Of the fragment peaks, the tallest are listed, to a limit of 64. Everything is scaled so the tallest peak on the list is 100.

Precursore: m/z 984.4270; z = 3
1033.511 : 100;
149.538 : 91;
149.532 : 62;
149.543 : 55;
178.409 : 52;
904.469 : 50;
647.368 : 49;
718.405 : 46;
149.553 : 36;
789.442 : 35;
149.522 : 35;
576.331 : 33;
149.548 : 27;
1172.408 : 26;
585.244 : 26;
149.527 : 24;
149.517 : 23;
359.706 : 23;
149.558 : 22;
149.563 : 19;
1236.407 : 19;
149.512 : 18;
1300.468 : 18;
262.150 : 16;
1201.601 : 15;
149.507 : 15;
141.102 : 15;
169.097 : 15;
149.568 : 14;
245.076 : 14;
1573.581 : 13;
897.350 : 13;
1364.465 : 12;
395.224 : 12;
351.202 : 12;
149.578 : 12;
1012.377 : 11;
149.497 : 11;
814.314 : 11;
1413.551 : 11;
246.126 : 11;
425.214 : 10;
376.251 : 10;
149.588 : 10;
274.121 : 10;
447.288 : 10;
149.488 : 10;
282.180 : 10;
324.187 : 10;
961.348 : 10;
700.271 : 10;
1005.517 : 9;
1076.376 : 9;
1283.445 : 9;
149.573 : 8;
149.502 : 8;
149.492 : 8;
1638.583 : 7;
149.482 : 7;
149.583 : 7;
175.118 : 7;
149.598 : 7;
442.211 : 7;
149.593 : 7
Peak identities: y1 +R at 175.118 | y2 +S at 262.150 | y3 +Y at 425.214 | y4 +C[Carbamidomethyl] at 585.244 | y5 +D at 700.271 | y6 +N at 814.314 | y7 +M[Oxidation] at 961.348 | y8 +D at 1076.376 | y9 +C[Carbamidomethyl] at 1236.407 | y10 +Q at 1364.465 | b1 +[TMTpro]-A at 376.251 | b2 +A at 447.288 | b3 +E at 576.331 | b4 +A at 647.368 | b5 +A at 718.405 | b6 +A at 789.442 | b7 +D at 904.469 | b8 +E at 1033.511 | b10 +PA at 1201.601 | y7-CH4SO at 897.350 | y8-CH4SO at 1012.377 | y9-CH4SO at 1172.408 | y10-CH4SO at 1300.468 | y11-CH4SO at 1413.551 | y12-CH4SO at 1573.581 | a8 at 1005.517 | PAL internal at 282.180 | PALC[Carbamidomethyl] internal at 442.211
Possible peptides:
1) [TMTpro]-AAEAAADEPALC[Carbamidomethyl]LQC[Carbamidomethyl]DM[Oxidation]NDC[Carbamidomethyl]YSR	0.99
Mods: a TMTpro tag on the N-terminus, carbamidomethylation on C12, carbamidomethylation on C15, oxidation on M17 and carbamidomethylation on C20 | Monoisotopic mass: 2950.2526 Da | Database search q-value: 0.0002 | Taxon: Homo sapiens | Order taken from the database: P9-A10, L11-L13

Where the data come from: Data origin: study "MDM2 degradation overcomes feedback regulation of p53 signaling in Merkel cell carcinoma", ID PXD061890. Origin (species): Homo sapiens. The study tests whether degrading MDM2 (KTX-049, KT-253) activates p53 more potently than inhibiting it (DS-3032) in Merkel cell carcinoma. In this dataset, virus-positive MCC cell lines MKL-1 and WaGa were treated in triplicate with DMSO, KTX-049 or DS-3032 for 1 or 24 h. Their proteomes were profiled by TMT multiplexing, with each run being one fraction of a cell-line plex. Peptides were produced with trypsin as the protease. Which instrument and fragmentation? Orbitrap Fusion Lumos and HCD.